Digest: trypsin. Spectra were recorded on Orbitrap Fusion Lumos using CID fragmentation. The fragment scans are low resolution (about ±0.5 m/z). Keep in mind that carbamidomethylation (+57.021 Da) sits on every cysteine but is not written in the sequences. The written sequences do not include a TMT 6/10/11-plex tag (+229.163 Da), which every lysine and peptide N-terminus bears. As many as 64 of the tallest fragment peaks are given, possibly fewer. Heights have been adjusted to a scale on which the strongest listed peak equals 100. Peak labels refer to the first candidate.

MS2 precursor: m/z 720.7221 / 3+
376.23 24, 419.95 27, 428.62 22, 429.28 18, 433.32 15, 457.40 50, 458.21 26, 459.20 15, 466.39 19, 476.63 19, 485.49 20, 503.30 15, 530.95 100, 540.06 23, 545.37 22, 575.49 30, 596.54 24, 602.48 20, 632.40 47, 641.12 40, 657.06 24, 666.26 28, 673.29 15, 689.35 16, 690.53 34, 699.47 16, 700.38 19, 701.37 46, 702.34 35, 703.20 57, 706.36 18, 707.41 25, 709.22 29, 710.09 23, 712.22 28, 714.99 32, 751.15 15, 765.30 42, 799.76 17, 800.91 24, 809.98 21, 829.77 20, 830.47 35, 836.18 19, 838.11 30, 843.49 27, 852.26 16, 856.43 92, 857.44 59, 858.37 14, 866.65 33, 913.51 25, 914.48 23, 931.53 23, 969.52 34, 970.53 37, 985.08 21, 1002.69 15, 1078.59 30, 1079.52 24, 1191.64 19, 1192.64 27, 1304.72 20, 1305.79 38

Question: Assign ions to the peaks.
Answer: 485.49 (y9++) | 503.30 (b3) | 545.37 (y5) | 596.54 (b9++) | 602.48 (b4) | 632.40 (y6) | 657.06 (y12-H2O++) | 701.37 (b5) | 714.99 (parent-H2O+++) | 765.30 (b12++) | 829.77 (y15++) | 830.47 (b6) | 852.26 (b14++) | 856.43 (y8) | 857.44 (y8 13C) | 913.51 (b7-H2O) | 931.53 (b7) | 969.52 (y9) | 1078.59 (b8) | 1079.52 (b8 13C) | 1191.64 (b9) | 1304.72 (b10)

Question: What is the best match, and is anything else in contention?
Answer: TGDVVETFILHSSSPSVR (prob. 0.99)